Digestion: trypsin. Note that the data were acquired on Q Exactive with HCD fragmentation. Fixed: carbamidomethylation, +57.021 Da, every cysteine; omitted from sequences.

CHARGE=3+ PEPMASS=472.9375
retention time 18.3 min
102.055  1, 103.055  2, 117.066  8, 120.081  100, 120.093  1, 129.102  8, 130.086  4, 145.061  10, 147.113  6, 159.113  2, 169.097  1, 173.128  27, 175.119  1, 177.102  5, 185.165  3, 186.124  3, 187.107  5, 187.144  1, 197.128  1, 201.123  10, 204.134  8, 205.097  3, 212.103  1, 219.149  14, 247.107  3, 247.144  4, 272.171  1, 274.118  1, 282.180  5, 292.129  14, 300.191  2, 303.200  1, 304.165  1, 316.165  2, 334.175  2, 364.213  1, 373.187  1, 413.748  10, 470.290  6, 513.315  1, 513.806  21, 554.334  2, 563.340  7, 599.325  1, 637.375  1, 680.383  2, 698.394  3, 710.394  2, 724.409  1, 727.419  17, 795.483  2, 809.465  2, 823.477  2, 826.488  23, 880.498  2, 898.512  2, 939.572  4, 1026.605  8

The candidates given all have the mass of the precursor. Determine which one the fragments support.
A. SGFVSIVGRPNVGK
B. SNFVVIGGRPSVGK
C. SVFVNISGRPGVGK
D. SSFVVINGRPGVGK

It is A, SGFVSIVGRPNVGK.

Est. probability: 99%
Annotated peaks: 120.081 F immonium | 173.128 int SI-CO | 826.488 y_8 | 513.806 y_10^2 | 727.419 y_7 | 219.149 int FV-CO | 292.129 b_3 | 201.123 int SI | 145.061 b_2 | 413.748 y_8^2 | 1026.605 y_10 | 204.134 y_2 | 117.066 a_2 | 129.102 y_1-H2O | 563.340 y_11^2 | 470.290 y_9^2 | 147.113 y_1 | 177.102 int GF-CO | 187.107 y_2-NH3 | 282.180 int VSI-H2O | 130.086 y_1-NH3 | 247.144 int FV | 939.572 y_9 | 205.097 int GF | 186.124 y_2-H2O | 300.191 int VSI | 809.465 y_8-NH3 | 316.165 int FVS-H2O | 334.175 int FVS | 554.334 y_11-H2O^2 | 710.394 y_7-NH3 | 274.118 b_3-H2O | 364.213 y_7^2 | 303.200 y_3 | 212.103 int PN | 373.187 b_4-H2O | 304.165 int GFV